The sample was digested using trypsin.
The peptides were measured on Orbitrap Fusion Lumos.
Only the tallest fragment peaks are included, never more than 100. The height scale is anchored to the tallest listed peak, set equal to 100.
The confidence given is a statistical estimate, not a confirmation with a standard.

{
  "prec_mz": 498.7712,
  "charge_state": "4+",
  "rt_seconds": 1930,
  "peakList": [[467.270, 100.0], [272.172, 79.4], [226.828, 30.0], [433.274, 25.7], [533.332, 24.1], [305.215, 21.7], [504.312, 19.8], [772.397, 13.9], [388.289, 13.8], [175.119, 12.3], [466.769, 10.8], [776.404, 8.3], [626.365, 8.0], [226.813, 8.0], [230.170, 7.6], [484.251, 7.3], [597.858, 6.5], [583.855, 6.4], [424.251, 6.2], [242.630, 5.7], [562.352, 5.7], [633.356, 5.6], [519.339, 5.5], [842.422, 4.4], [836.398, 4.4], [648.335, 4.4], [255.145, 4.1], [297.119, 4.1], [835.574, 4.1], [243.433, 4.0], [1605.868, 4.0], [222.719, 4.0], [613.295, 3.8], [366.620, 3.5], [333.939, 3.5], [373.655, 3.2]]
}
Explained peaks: 175.119 is y(1); 242.630 is y(4)(2+); 255.145 is y(2)-17; 272.172 is y(2); 305.215 is intact tag; 433.274 is b(1); 484.251 is y(4); 504.312 is b(2); 533.332 is b(4)(2+); 562.352 is int. EK(+304.21); 597.858 is b(5)(2+); 613.295 is y(5); 626.365 is b(6)(2+); 633.356 is b(3); 1605.868 is b(9)
Peptide: (+304.21)-QAEK(+304.21)EGQEPDPR [0.99]
Formula: C72[13C]14H140N20[15N]4O29
Cleavages seen: 11 of 11
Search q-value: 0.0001
Measured neutral mass: 1991.056 Da
Order not shown by the fragments: none